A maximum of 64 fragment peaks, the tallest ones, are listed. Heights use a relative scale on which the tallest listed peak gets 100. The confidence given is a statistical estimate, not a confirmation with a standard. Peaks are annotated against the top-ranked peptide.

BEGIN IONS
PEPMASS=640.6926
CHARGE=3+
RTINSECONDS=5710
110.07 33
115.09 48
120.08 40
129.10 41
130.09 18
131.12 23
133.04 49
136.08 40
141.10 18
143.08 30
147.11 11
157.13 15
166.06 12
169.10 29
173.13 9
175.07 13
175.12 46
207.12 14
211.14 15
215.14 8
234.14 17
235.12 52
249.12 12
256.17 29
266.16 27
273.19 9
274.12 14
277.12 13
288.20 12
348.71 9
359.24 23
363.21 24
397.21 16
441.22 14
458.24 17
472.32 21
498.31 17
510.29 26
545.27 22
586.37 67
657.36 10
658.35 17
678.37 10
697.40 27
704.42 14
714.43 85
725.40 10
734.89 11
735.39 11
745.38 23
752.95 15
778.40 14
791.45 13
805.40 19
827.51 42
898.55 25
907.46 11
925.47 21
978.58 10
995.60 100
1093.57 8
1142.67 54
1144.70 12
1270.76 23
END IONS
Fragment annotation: 175.12 (y1) | 288.20 (y2) | 359.24 (y3) | 472.32 (y4) | 586.37 (y5) | 714.43 (y6) | 827.51 (y7) | 898.55 (y8) | 995.60 (y9) | 498.31 (y9^2+) | 1142.67 (y10) | 1270.76 (y11) | 704.42 (y12^2+) | 752.95 (y13^2+) | 143.08 (b2) | 256.17 (b3) | 778.40 (b7) | 925.47 (b8) | 697.40 (y6-17) | 978.58 (y9-17) | 907.46 (b8-18) | 115.09 (a2) | 141.10 (PA-28 internal) | 169.10 (PA internal) | 207.12 (PH-28 internal) | 235.12 (PH internal) | 266.16 (HK internal) | 274.12 (LC(cam) internal) | 363.21 (PHK internal) | 510.29 (PHKF internal) | 678.37 (PHKFPA internal) | 110.07 (imm(H)) | 120.08 (imm(F)) | 133.04 (imm(C(cam)))
Candidate peptides:
  AALC(cam)PHKFPAIQNLALR (prob. 99%)
Modifications: carbamidomethylation on C4
Chemical formula: C87H142N26O21S
Calculated mass: 1919.0564 Da
Error: -0.2 ppm
Explained intensity: 70%
Cleavages seen: 15 of 16
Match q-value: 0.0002
From protein: Monocyte differentiation antigen CD14 (CD14, P08571)
Position in protein: 214-230
Termini: one end was not made by the enzyme

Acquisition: Species: Homo sapiens. The sample: material: urine; method: Orbitrap Exploris 480, FAIMS 3 compensation voltages, 180 min gradient. Proteolysis was carried out with trypsin. For these spectra the fragmentation method was HCD.